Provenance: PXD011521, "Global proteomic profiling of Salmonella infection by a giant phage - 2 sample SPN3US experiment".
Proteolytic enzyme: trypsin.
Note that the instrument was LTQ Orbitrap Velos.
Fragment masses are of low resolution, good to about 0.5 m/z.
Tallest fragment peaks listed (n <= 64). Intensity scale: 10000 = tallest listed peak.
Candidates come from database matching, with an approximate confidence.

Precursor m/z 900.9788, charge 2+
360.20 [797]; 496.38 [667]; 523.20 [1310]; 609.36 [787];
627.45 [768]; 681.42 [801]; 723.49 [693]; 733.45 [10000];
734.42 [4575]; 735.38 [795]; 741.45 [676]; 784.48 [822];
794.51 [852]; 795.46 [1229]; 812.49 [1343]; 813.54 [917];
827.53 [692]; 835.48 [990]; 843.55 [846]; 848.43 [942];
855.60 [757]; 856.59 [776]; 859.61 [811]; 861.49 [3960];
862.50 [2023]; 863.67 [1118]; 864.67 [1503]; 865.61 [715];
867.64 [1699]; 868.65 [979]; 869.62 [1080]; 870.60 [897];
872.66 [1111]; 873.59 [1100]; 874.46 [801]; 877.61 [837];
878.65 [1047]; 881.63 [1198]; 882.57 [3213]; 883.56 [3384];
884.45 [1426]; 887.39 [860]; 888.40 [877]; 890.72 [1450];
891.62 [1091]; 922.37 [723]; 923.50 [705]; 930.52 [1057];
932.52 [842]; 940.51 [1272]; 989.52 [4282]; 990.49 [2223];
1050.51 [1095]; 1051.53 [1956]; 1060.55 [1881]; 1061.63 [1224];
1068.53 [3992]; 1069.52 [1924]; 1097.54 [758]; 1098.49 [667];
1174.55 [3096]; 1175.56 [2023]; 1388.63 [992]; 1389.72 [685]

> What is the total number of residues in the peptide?
Residues: 17.

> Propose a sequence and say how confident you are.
{"LSIVDVNAGAQPLYNAR": 0.99}

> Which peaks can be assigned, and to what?
360.20 → y3
523.20 → y4
733.45 → y6
861.49 → y7
932.52 → y8
989.52 → y9
1060.55 → y10
1174.55 → y11
1388.63 → y13
627.45 → b6
741.45 → b7
812.49 → b8
869.62 → b9
940.51 → b10
1068.53 → b11
609.36 → b6-18
723.49 → b7-18
794.51 → b8-18
795.46 → b8-17
922.37 → b10-18
1050.51 → b11-18
1051.53 → b11-17
784.48 → a8
734.42 → y6 isotope
862.50 → y7 isotope
990.49 → y9 isotope
1061.63 → y10 isotope
1069.52 → b11 isotope
1175.56 → y11 isotope
1389.72 → y13 isotope

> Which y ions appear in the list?
y3, y4, y6, y7, y8, y9, y10, y11 and y13.

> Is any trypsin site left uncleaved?
None were missed.

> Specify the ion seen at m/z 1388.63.
The peak at m/z 1388.63 is the ion y13, which here means the last 13 residues (DVNAGAQPLYNAR), charge 1+.